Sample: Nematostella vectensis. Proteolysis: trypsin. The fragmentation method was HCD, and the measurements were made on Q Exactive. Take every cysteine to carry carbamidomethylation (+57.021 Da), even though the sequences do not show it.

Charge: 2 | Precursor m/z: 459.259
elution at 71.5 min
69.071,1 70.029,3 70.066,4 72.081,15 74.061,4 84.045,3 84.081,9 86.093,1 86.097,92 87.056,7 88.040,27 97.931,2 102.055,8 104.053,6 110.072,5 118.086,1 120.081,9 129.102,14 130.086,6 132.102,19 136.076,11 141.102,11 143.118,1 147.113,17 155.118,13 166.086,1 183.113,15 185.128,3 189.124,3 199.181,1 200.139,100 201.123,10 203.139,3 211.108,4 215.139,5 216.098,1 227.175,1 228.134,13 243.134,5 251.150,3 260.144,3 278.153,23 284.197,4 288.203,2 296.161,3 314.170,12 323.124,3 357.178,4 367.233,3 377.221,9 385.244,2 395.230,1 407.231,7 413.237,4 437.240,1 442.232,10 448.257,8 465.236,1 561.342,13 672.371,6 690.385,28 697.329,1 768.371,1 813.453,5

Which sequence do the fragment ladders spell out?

The precursor's neutral mass is 916.503 Da, given m/z 459.259 and charge 2+.

y ions, from the C-terminus, starting at water plus a proton (19.018):
y1 147.113: +128.095 = K
y2 278.153: +131.040 = M
y3 377.221: +99.068 = V
y4 448.257: +71.036 = A
y5 561.342: +113.085 = L/I
y6 690.385: +129.043 = E
From the last y ion up to MH+: 227.13 = a gap that could be A + R, or L/I + N, or Q + V

For the b series, read from the N-terminus and start from a proton (1.007):
b2 228.134: +227.127 = a gap that could be A + R, or L/I + N, or Q + V
b3 357.178: +129.044 = E

The steps fix {227.127}ELAVMK, where a mass stands for residues that they leave open. Mass does not tell L from I, so L stands for either.

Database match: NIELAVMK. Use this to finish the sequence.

- NI: calculated 227.127, observed 227.127
Calculated mass 916.505 Da; observed 916.503 Da.

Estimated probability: 99%
Peaks accounted for: 72.081: imm. V, 84.045: imm. E-18, 84.081: imm. K-17, 86.097: imm. L/I, 87.056: a1, 102.055: imm. E, 104.053: imm. M, 129.102: y1-18, 130.086: y1-17, 147.113: y1, 185.128: int. LA, 200.139: a2, 211.108: b2-17, 215.139: int. IE-28, 228.134: b2, 243.134: int. IE, 260.144: y2-18, 278.153: y2, 284.197: int. LAV, 296.161: int. ELA-18, 314.170: int. ELA, 357.178: b3, 377.221: y3, 413.237: int. ELAV, 448.257: y4, 561.342: y5, 672.371: y6-18, 690.385: y6